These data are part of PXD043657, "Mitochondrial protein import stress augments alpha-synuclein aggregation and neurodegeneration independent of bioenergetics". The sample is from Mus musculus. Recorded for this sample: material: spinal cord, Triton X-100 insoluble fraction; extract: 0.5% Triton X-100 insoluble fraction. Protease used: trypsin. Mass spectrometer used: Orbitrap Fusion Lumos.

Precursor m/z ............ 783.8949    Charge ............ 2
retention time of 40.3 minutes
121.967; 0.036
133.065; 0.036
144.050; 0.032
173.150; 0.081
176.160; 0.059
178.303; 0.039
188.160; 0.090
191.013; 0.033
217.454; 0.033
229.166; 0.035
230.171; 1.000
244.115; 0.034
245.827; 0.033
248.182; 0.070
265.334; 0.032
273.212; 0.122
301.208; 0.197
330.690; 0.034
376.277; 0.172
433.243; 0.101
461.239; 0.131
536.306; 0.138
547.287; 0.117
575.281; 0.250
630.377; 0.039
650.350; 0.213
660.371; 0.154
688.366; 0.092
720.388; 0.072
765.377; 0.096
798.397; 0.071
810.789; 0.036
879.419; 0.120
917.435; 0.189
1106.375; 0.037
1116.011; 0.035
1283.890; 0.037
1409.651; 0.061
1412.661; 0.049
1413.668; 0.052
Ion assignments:
376.277: y_1
536.306: y_2
650.350: y_3
765.377: y_4
879.419: y_5
301.208: b_1
461.239: b_2
575.281: b_3
688.366: b_4
917.435: b_6
273.212: a_1
433.243: a_2
547.287: a_3
660.371: a_4
230.171: intact tag
Best match: (tmt)-AC(cam)NLNDNC(cam)K(tmt)
Estimated probability: 99%
Mods: a TMT 6/10/11-plex tag on the N-terminus, carbamidomethylation on C2, carbamidomethylation on C8 and a TMT 6/10/11-plex tag on K9
Chemical formula: C57[13C]8H109N17[15N]2O21S2
Theoretical neutral mass: 1565.7696 Da
Explained intensity: 73%
Bonds covered: 8 of 8
Protein's organism: Mus musculus
Precursor neutral mass: 1565.775 Da